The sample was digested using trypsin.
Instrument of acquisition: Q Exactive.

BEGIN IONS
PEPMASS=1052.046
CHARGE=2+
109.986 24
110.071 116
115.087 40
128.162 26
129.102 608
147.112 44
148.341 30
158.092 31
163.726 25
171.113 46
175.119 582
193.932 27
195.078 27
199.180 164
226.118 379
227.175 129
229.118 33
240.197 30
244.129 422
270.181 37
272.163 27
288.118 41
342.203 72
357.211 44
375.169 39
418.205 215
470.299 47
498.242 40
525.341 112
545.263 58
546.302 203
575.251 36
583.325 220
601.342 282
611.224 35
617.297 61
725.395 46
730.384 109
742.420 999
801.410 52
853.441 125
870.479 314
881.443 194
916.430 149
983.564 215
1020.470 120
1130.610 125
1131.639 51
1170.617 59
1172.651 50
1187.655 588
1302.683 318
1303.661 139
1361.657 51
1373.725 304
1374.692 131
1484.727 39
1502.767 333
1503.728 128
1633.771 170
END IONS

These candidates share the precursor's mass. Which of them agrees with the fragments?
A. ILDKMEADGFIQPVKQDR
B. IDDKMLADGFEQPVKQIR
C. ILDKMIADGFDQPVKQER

Best fit: A
How many b and y ions does each candidate match? 21 for A, 3 for B and 8 for C.

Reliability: 0.99
Explained peaks: 175.119 (y1), 418.205 (y3), 546.302 (y4), 742.420 (y6), 870.479 (y7), 983.564 (y8), 1130.610 (y9), 1187.655 (y10), 1302.683 (y11), 1373.725 (y12), 1502.767 (y13), 1633.771 (y14), 881.443 (y15++), 227.175 (b2), 342.203 (b3), 470.299 (b4), 601.342 (b5), 730.384 (b6), 801.410 (b7), 916.430 (b8), 1361.657 (b12), 158.092 (y1-NH3), 725.395 (y6-NH3), 853.441 (y7-NH3), 1170.617 (y10-NH3), 1484.727 (y13-H2O), 583.325 (b5-H2O), 199.180 (a2), 226.118 (internal QP), 229.118 (internal LD), 244.129 (internal DK), 357.211 (internal LDK), 375.169 (internal DKM)